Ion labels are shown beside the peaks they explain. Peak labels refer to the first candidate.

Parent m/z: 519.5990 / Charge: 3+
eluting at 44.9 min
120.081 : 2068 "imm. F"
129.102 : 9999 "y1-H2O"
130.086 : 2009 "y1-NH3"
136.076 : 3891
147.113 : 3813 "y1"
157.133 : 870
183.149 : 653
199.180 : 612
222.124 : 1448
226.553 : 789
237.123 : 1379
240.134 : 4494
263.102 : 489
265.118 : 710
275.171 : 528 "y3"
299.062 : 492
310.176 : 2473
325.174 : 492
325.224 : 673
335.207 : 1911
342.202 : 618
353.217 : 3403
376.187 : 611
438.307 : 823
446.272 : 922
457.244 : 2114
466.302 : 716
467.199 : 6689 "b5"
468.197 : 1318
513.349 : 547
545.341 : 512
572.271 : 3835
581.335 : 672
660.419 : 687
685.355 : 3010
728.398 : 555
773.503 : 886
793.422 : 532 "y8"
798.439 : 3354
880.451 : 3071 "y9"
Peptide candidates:
1. HSGANPISGNFSLGAK [highly likely]
Calculated mass: 1555.7743 Da | Matched intensity: 38% | Cleavages seen: 5 of 15

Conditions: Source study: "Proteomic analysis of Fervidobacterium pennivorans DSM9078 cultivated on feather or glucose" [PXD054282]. The origin of the sample is Fervidobacterium pennivorans DSM 9078. Sample conditions: strain: DSM 9078; genome: CP003260. The proteins underwent trypsin digestion. The measurements were made on Orbitrap Exploris 480.